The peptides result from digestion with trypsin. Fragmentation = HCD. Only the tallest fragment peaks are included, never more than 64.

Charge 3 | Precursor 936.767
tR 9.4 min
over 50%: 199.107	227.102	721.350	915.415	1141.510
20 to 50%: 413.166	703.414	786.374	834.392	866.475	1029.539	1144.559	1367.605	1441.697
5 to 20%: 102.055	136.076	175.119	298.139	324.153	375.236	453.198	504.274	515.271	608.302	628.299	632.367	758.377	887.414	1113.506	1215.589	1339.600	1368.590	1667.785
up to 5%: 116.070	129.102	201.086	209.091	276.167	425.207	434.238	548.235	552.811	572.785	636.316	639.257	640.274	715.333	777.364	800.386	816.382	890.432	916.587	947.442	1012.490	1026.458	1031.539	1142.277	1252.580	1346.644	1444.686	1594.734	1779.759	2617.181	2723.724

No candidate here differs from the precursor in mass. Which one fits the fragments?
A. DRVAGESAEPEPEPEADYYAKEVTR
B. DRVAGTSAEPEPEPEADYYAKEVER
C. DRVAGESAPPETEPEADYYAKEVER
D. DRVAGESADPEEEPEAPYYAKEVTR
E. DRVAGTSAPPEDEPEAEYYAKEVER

Candidate A.

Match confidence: confident
Annotated peaks:
y1: 175.12
y2: 276.17
y3: 375.24
y4: 504.27
y5: 632.37
y6: 703.41
y7: 866.48
y8: 1029.54
y8^2+: 515.27
y9: 1144.56
y9^2+: 572.79
y10: 1215.59
y10^2+: 608.30
y12: 1441.70
y12^2+: 721.35
y14: 1667.79
y14^2+: 834.39
y16^2+: 947.44
b6: 628.30
b7: 715.33
b8: 786.37
b9: 915.42
b11: 1141.51
b13: 1367.61
b17: 1779.76
y13-NH3^2+: 777.36
b4-NH3: 425.21
b24-NH3: 2617.18
a8: 758.38
int. EP-CO: 199.11
int. AE: 201.09
int. EP-H2O: 209.09
int. EP: 227.10
int. AEP: 298.14
int. PEP: 324.15
int. PEAD: 413.17
int. EPEP: 453.20
int. PEPEAD: 639.26
E immonium: 102.06
Y immonium: 136.08